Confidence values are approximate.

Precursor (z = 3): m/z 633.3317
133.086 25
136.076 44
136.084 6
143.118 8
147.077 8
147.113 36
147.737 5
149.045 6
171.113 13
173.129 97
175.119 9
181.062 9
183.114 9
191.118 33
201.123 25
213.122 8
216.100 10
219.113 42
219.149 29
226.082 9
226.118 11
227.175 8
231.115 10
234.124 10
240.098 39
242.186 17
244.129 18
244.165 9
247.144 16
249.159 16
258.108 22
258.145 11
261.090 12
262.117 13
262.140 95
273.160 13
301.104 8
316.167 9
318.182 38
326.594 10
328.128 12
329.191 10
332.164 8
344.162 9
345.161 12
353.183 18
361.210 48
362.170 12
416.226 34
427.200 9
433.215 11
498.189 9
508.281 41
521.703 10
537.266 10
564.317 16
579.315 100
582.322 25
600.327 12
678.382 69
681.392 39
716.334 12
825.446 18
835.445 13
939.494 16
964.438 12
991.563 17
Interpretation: EQLKTVMENFVAFVDK
Confidence: 99%
Molecular formula: C86H136N20O26S | Error: +4.1 ppm | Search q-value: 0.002 | From protein: Albumin (ALB, P02769) | Peptide ends: one end was not made by the enzyme | Order not fixed by the main ion series: E1-Q2, L3-E8
Peak identities: {"143.118": "VA-CO internal", "147.113": "y1+", "171.113": "VA internal", "173.129": "TV-CO internal", "183.114": "TV-H2O internal", "191.118": "AF-CO internal", "201.123": "TV internal", "219.113": "AF internal", "219.149": "FV-CO internal", "231.115": "VM internal", "234.124": "NF-CO internal", "240.098": "b2-H2O+", "242.186": "LK internal", "244.129": "y2-H2O+", "247.144": "FV internal", "258.108": "b2+", "261.090": "ME internal", "262.117": "NF internal", "262.140": "y2+", "318.182": "FVA internal", "332.164": "TVM internal", "353.183": "b3-H2O+", "361.210": "y3+", "362.170": "FVD internal", "508.281": "y4+", "537.266": "b9++", "579.315": "y5+", "582.322": "b5-H2O+", "678.382": "y6+", "681.392": "b6-H2O+", "825.446": "y7+", "939.494": "y8+"}

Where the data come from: organism=Bos taurus. Conditions of this sample: material: commercial serum albumin preparation; commercial source: Merck-Sigma; extract: reduced, carbamidomethylated, trypsin digest. The digestion used trypsin. Instrument: Q Exactive, HCD.